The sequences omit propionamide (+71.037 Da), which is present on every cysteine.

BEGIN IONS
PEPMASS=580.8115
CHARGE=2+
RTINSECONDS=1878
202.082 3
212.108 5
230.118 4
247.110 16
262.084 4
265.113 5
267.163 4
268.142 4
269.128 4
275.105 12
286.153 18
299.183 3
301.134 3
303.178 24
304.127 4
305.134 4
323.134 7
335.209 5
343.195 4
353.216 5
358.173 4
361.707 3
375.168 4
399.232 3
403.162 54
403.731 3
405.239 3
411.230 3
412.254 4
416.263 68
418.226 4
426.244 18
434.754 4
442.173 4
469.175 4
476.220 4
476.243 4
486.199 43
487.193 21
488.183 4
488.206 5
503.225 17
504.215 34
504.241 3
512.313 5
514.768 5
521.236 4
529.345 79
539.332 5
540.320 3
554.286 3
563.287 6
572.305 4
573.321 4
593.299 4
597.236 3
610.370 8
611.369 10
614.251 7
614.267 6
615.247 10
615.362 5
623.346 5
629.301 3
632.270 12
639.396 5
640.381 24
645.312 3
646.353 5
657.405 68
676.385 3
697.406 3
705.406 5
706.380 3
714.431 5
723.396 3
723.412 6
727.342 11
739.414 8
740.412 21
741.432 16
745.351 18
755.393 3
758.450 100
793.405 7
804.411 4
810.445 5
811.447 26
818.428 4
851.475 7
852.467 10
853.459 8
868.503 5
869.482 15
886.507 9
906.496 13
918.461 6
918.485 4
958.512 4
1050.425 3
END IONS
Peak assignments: 303.178 -> y2; 416.263 -> y3; 529.345 -> y4; 657.405 -> y5; 758.450 -> y6; 886.507 -> y7; 275.105 -> b2; 403.162 -> b3; 504.215 -> b4; 632.270 -> b5; 745.351 -> b6; 286.153 -> y2-NH3; 399.232 -> y3-NH3; 512.313 -> y4-NH3; 640.381 -> y5-NH3; 741.432 -> y6-NH3; 868.503 -> y7-H2O; 869.482 -> y7-NH3; 434.754 -> y7-H2O 2+; 486.199 -> b4-H2O; 614.251 -> b5-H2O; 615.247 -> b5-NH3; 727.342 -> b6-H2O; 247.110 -> a2; 375.168 -> a3; 358.173 -> internal QTQ; 521.236 -> internal YQTQ
Peptide call: (pyro)-EYQTQLIQR
Reliability: likely
Other candidates: none found

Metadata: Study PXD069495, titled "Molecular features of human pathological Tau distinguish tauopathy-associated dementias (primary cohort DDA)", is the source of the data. The sample is from Homo sapiens. Experimental condition: material: cerebral cortex; clinical group: chronic traumatic encephalopathy; extract: sarkosyl-insoluble fraction. Digestion: trypsin. Instrument of acquisition: timsTOF Pro.